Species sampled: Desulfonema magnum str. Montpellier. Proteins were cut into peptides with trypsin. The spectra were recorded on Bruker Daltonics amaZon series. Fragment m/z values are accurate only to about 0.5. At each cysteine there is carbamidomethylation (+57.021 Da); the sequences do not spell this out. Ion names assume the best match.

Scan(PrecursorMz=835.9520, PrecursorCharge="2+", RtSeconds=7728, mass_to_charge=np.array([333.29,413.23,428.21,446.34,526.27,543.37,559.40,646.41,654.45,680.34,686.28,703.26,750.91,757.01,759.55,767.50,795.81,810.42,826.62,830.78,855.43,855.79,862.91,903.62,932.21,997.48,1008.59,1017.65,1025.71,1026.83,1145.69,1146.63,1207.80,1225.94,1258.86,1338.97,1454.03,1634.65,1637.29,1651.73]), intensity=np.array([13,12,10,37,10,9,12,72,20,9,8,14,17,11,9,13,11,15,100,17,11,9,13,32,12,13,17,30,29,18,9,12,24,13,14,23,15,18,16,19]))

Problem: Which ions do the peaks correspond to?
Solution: 333.29 is y3 +DAK; 446.34 is y4 +L; 559.40 is y5 +I; 646.41 is y6 +S; 759.55 is y7 +I; 903.62 is y9 +SG; 1017.65 is y10 +N; 1145.69 is y11 +Q; 1258.86 is y12 +L; 413.23 is b4; 654.45 is b6 +LQ; 855.43 is b8 +NS; 1025.71 is b10 +GI; 1338.97 is b13 +SIL; 1454.03 is b14 +D; 1008.59 is b10-NH3; 1207.80 is b12-H2O; 826.62 is prec-H2O(2+); 1026.83 is b10 iso1

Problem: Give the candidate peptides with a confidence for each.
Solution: AVEILQNSGISILDAK
Estimated confidence: confident

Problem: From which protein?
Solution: ACT domain-containing protein (dnm_025920, A0A975BJN9), residues 124 to 139.

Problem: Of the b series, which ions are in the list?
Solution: b4, b6, b8, b10, b13 and b14.

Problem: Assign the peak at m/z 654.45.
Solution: For m/z 654.45, the assignment is b6: the first 6 residues (AVEILQ), charge 1+.

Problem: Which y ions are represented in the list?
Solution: y3, y4, y5, y6, y7, y9, y10, y11 and y12.